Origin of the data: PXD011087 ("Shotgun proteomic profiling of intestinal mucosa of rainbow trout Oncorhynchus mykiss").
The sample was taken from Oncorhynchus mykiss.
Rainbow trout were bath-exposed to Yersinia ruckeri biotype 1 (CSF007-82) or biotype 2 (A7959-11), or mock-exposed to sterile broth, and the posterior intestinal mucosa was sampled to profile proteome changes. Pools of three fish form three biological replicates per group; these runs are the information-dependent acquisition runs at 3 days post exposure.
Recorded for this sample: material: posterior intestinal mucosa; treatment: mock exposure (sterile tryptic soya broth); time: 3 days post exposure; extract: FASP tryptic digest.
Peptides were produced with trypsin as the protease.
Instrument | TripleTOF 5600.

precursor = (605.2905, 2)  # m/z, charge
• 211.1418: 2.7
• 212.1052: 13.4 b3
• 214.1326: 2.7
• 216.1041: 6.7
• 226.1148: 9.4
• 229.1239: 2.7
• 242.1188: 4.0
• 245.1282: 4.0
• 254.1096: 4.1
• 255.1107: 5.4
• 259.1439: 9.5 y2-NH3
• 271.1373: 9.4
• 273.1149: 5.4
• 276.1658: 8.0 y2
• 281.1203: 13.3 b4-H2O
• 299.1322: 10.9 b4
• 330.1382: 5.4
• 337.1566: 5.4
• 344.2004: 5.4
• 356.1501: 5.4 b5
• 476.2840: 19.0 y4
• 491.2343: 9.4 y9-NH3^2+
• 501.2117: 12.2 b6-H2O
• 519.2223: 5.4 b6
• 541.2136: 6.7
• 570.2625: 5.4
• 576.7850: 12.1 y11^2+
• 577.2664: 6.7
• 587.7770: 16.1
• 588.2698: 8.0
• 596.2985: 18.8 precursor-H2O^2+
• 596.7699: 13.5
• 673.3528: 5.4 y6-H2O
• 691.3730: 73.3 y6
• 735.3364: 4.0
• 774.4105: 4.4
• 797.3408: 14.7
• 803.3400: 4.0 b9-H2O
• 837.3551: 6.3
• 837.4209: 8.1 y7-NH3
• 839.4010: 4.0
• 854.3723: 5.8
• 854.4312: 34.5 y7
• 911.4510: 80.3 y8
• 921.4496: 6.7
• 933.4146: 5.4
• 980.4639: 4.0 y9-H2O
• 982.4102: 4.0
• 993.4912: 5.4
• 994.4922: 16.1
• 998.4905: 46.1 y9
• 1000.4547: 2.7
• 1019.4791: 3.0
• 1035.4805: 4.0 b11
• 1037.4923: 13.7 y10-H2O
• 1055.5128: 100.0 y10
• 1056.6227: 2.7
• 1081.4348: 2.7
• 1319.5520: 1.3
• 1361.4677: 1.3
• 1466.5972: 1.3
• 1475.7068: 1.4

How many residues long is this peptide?
Peptide length = 12 residues.

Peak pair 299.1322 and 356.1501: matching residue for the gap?
Subtraction gives 57.0179, which matches the residue mass of glycine (G) (57.0215).

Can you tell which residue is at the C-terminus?
Arginine [R].

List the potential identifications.
GPGSGYSQSITR, probability 90%

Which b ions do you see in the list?
b3, b4, b5, b6 and b11.

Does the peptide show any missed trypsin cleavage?
No.